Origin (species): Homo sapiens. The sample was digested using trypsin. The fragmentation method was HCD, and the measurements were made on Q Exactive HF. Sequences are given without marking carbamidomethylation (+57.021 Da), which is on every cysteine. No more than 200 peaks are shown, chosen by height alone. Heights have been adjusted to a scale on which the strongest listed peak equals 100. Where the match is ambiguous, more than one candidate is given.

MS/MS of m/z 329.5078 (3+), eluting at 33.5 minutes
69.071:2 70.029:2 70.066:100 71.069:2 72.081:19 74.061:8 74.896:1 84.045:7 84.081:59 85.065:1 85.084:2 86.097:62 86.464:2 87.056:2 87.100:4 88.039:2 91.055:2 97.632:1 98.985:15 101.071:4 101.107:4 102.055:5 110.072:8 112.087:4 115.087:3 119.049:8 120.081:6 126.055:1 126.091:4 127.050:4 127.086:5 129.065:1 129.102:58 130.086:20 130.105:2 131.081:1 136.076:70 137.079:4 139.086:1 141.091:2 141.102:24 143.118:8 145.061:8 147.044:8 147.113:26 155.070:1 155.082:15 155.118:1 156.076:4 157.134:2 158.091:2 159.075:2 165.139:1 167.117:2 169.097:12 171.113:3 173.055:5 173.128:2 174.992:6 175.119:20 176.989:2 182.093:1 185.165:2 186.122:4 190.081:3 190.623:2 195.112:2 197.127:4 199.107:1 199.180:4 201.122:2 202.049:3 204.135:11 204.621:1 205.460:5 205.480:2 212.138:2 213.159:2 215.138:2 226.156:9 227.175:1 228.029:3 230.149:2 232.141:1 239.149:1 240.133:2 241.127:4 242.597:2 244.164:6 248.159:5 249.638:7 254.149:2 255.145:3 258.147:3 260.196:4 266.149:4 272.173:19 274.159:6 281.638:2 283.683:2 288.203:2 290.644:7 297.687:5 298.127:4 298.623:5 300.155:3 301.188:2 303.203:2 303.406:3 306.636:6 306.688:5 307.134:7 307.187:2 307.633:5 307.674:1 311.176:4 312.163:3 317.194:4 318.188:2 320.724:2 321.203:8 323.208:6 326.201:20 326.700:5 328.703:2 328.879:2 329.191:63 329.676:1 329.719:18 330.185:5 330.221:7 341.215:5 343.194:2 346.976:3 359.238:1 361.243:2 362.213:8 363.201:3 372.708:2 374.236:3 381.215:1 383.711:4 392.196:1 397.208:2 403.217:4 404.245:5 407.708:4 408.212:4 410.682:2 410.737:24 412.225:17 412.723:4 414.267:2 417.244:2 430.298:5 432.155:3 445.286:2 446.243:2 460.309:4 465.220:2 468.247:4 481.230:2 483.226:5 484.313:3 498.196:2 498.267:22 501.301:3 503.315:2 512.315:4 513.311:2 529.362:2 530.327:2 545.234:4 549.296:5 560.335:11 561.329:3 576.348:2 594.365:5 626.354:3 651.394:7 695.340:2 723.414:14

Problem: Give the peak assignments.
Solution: imm(P) (70.066) | imm(P) M+1 (71.069) | y1 2+ (74.061) | imm(K-NH3) (84.081) | imm(K-NH3) M+1 (85.084) | imm(D) (88.039) | imm(K) (101.107) | imm(R-NH3) (112.087) | y1-H2O (129.102) | y1-NH3 (130.086) | y1-H2O M+1 (130.105) | imm(Y) (136.076) | imm(Y) M+1 (137.079) | y1 (147.113) | y3 2+ (171.113) | y2-H2O (226.156) | y2 (244.164) | y5 2+ (297.687) | y3-H2O (323.208) | y6 2+ (326.201) | y6 2+ M+1 (326.700) | y3 (341.215) | y7 2+ (383.711) | y8-H2O 2+ (403.217) | y8 2+ (412.225) | y8 2+ M+1 (412.723) | y5 (594.365) | y6 (651.394)

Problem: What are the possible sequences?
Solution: YGDGPRPPK - almost certain

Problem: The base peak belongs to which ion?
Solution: m/z 70.066 is due to imm(P), that is, the immonium ion of proline.

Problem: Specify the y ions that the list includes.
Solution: y1, y2, y3, y5, y6, y7 and y8.